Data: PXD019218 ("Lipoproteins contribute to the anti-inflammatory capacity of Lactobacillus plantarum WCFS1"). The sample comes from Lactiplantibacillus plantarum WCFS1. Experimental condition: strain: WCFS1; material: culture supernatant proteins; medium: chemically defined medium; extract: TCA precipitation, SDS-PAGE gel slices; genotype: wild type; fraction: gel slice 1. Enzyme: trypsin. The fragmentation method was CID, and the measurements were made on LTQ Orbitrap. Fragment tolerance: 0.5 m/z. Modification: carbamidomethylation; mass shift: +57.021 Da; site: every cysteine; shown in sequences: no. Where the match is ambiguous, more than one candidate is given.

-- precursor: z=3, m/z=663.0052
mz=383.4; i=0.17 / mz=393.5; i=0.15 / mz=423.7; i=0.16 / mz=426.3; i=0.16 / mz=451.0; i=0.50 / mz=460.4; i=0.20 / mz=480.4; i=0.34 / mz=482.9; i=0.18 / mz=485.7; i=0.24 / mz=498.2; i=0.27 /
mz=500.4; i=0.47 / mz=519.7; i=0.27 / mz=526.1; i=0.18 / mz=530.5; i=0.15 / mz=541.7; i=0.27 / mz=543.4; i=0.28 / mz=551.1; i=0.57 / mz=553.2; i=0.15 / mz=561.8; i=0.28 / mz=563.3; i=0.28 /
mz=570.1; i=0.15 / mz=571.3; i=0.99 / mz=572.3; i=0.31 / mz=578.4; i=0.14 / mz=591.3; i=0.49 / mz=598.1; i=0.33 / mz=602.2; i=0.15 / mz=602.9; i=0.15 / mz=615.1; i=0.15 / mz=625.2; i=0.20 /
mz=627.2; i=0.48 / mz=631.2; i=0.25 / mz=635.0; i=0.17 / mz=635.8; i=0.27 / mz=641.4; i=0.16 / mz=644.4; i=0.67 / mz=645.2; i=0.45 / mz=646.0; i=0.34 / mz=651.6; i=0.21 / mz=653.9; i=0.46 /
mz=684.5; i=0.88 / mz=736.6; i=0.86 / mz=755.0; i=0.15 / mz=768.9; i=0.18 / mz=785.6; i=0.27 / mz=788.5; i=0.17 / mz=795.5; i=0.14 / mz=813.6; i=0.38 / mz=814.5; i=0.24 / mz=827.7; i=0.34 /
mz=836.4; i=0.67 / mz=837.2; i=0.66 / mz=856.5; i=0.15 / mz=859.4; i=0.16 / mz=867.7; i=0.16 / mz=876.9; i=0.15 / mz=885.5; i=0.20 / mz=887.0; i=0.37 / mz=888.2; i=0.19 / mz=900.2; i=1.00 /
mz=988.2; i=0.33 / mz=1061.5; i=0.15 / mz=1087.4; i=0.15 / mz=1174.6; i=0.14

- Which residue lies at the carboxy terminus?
  K, lysine.

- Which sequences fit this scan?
    DTVTVKAGDTVSEIADTHK [firm, 99%]

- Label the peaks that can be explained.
  900.2: y(8), 571.3: y(5), 684.5: y(6), 736.6: y(14)++, 836.4: y(16)++, 644.4: b(6), 551.1: y(10)++, 451.0: y(8)++, 591.3: y(17)+++, 500.4: y(9)++ or y(4), 813.6: y(7), 572.3: y(5) isotope, 814.5: y(7) isotope, 553.2: y(5)-H2O, 795.5: y(7)-H2O, 1174.6: b(12)

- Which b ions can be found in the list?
  b6 and b12.

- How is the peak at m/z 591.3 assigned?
  The annotation at m/z 591.3 is y(17)+++, which stands for the last 17 residues (VTVKAGDTVSEIADTHK), charge 3+.